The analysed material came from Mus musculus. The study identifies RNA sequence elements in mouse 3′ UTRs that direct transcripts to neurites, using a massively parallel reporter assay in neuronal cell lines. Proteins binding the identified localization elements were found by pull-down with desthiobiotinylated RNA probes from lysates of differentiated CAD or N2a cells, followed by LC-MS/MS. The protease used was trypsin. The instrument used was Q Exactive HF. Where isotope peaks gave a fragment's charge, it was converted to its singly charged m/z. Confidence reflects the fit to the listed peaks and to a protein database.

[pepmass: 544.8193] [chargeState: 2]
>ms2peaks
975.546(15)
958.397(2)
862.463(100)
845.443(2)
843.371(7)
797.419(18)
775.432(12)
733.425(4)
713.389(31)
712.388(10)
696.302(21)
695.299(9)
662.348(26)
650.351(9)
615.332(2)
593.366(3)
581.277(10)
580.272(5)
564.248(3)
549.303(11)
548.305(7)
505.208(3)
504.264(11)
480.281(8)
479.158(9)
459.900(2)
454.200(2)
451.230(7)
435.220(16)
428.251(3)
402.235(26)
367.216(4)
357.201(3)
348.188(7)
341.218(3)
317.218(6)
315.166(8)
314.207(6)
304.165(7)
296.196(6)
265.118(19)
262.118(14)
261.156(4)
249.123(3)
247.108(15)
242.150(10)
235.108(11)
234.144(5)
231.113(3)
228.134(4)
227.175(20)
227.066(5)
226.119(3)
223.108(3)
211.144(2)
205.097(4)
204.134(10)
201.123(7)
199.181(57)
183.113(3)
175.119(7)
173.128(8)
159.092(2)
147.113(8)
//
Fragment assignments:
147.11,y1
173.13,internal LS-CO
183.11,internal LS-H2O
199.18,a2
201.12,internal LS
227.18,b2
228.13,internal LN
261.16,y2
296.20,b3-H2O
314.21,b3
315.17,internal SLN
341.22,internal LNL
348.19,y3
428.25,internal LSLN
435.22,y4
548.31,y5
662.35,y6
775.43,y7
845.44,y8-NH3
862.46,y8
975.55,y9
Interpretation: LLSLNLSSNK (prob. 0.99)
Error: +0.3 ppm
Cleavages seen: 9 of 9
Stretches of unproven order: none